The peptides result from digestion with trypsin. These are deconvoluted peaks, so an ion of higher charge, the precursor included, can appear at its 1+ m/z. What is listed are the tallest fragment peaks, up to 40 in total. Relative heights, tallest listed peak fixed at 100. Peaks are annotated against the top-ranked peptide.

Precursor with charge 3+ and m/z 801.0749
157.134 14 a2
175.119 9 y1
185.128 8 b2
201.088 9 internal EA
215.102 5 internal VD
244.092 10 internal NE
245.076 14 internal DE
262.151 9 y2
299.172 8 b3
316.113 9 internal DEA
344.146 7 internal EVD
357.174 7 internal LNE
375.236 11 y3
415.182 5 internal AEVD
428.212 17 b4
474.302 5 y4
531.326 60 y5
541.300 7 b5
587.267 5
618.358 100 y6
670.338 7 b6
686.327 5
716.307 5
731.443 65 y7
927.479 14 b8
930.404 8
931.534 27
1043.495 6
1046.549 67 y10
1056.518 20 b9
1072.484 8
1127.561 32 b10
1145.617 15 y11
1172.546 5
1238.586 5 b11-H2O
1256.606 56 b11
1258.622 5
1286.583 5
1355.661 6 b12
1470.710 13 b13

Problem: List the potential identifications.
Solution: ALNEIEKEEAEVDEALSGVLSR
Certainty: 99%
Alternatives: nothing close